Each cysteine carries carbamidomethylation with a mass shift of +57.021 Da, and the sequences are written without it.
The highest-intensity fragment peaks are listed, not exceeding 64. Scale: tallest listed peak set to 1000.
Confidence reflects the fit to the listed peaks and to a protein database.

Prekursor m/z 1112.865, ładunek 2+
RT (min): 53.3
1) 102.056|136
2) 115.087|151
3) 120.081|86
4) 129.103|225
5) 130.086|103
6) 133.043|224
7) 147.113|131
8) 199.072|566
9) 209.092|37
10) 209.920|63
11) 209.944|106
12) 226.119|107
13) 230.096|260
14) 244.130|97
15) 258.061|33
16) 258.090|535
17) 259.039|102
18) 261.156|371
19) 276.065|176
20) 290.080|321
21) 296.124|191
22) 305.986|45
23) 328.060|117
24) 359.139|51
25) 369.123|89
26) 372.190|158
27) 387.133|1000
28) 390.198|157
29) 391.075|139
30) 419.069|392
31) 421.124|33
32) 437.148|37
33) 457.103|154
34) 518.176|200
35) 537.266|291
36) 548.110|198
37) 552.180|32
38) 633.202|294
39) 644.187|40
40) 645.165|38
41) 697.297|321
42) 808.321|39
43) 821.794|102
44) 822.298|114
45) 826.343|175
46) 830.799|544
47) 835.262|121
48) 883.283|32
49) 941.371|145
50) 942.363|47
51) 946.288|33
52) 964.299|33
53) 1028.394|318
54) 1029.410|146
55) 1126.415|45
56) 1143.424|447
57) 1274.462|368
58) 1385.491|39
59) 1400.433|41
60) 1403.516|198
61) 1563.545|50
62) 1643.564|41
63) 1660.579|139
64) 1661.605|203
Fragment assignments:
147.113 → y1 +K
261.156 → y2 +N
390.198 → y3 +E
537.266 → y4 +F
697.297 → y5 +C
826.343 → y6 +E
941.371 → y7 +D
1028.394 → y8 +S
1143.424 → y9 +D
1274.462 → y10 +M
1403.516 → y11 +E
1563.545 → y12 +C
1660.579 → y13 +P
830.799 → y13^2
276.065 → b2 +CD
129.103 → y1-18
130.086 → y1-17
244.130 → y2-17
372.190 → y3-18
808.321 → y6-18
1385.491 → y11-18
1643.564 → y13-17
821.794 → y13-18^2
644.187 → b5-18
133.043 → a1
230.096 → internal PC-28
258.090 → internal PC
290.080 → internal CE
369.123 → internal CEP-18
387.133 → internal CEP
437.148 → internal ECF
518.176 → internal PCEM
552.180 → internal DECF
633.202 → internal PCEMD
102.056 → immonium E
120.081 → immonium F
822.298 → y13-18^2 isotope
ID: CDCEPCEMDSDECFENK
Match confidence: 0.99
Alternatives: none in contention
Monoisotopic mass: 2223.7159 Da
Matched intensity: 71%
From protein: Exosporium cysteine rich protein (CdeC, Q18AS2)
Position in protein: 92-108
Organism: Clostridioides difficile

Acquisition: Species: Clostridioides difficile 630. Sample conditions: strain: 630; material: spores; extract: total spore proteins, urea 8 M. Proteolysis was carried out with trypsin. Data were collected with HCD fragmentation on Q Exactive HF.